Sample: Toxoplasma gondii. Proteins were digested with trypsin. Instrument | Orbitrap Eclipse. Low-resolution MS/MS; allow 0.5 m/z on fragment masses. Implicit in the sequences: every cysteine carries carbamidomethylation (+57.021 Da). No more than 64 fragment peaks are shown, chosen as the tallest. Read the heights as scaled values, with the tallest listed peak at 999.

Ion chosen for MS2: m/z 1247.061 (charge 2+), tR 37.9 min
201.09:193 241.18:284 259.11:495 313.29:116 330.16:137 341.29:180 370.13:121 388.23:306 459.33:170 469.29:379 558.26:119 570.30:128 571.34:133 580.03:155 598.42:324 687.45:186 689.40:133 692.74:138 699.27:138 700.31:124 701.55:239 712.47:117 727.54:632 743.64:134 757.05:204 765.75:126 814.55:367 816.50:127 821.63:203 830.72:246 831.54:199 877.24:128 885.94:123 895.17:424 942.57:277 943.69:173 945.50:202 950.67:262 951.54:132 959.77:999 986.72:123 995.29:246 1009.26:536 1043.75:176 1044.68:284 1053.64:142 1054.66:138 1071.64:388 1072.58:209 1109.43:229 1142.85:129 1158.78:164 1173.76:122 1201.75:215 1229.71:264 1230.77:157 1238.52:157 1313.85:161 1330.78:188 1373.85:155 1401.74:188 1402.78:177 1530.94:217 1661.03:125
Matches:
  RAIQEESKESATAEEEEVAEEE | 99%
PTMs: none | Elemental formula: C100H161N27O47 | Calculated monoisotopic mass: 2492.1038 Da | Cleavages seen: 18 of 21 | Source protein: Dense granule protein 5 (GRA5, Q07828) | Order not fixed by the main ion series: R1-I3
Assigned peaks: 959.77 -> b17++ | 727.54 -> b6+ | 1009.26 -> b18++ | 895.17 -> b16++ | 1071.64 -> b9+ | 469.29 -> b4+ | 814.55 -> b7+ | 598.42 -> b5+ | 388.23 -> y3-H2O+ | 1044.68 -> b19++ | 942.57 -> b8+ | 1229.71 -> b11+ | 830.72 -> b15++ | 701.55 -> b13++ | 1530.94 -> b14+ | 1201.75 -> a11+ | 1072.58 -> b9+ isotope | 945.50 -> y8-H2O+ | 1401.74 -> b13+ | 1330.78 -> b12+ | 687.45 -> y6-H2O+ | 341.29 -> b3+ | 1402.78 -> b13+ isotope | 943.69 -> b8+ isotope | 459.33 -> y4-H2O+ | 1158.78 -> b10+ | 1230.77 -> b11+ isotope | 1053.64 -> b9-H2O+ | 816.50 -> y7-H2O+ | 1173.76 -> b21++ | 558.26 -> y5-H2O+ | 313.29 -> a3+